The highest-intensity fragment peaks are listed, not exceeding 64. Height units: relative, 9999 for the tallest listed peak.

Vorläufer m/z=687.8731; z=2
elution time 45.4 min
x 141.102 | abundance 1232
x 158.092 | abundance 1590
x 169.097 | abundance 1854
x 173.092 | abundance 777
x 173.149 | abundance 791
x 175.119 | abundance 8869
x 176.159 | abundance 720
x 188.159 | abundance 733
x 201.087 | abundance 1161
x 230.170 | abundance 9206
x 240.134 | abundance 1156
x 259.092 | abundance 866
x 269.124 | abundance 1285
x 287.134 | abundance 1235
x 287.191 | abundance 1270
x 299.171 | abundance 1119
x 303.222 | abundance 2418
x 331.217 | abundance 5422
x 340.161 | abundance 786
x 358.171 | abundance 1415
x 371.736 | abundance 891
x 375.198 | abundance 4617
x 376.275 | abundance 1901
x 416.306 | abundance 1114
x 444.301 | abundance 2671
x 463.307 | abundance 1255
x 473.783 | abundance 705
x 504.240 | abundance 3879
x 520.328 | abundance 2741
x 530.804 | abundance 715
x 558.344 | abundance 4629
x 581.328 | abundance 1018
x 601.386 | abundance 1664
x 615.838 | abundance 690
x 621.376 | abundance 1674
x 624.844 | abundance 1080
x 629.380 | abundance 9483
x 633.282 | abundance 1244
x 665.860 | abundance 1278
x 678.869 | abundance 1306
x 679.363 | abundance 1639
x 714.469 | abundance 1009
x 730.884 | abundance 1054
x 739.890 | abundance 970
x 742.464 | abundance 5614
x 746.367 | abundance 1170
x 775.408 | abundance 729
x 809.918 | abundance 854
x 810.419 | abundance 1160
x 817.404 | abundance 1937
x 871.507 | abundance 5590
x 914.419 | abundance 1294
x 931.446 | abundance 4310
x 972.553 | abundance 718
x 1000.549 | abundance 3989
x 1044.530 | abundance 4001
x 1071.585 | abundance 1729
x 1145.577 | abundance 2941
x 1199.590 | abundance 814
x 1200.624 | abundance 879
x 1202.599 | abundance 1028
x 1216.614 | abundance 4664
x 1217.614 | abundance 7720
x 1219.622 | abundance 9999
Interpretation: (+229.16)-TINAIEEAER - 99%
Modified residues: a TMT 6/10/11-plex tag on the N-terminus
Molecular formula: C55[13C]4H100N15[15N]O21
Precursor error: -2.7 ppm
Matched intensity: 64%
Bonds covered: 9 of 9
Protein match: Inhibitor of nuclear factor kappa-B kinase subunit beta (IKKbeta, Q9VEZ5)
Protein's organism: Drosophila melanogaster
Precursor neutral mass: 1373.732 Da
Residues the ladder does not order: none
Peak labels: y1 = 175.119; y3 = 375.198; y4 = 504.240; y5 = 633.282; y6 = 746.367; y7 = 817.404; y8 = 931.446; y9 = 1044.530; b1 = 331.217; b2 = 444.301; b3 = 558.344; b4 = 629.380; b5 = 742.464; b6 = 871.507; b7 = 1000.549; b8 = 1071.585; b9 = 1200.624; y1-NH3 = 158.092; y2-NH3 = 287.134; y3-NH3 = 358.171; y8-NH3 = 914.419; a1 = 303.222; a2 = 416.306; a4 = 601.386; a5 = 714.469; a7 = 972.553; precursor-H2O^2 = 678.869; precursor-NH3^2 = 679.363; int(EA-CO) = 173.092; int(EA) = 201.087; int(EE) = 259.092; int(INA) = 299.171; cleaved tag = 230.170

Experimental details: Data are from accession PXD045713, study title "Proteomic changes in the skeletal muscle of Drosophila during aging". The specimen is from Drosophila melanogaster. Experimental condition: run type: fraction series; strain: w1118; material: thorax (skeletal muscle), male; mixed conditions: age 1 week and 8 weeks; fraction: 3. Cleavage enzyme: trypsin. Tandem mass spectra were obtained on Orbitrap Fusion by means of HCD fragmentation.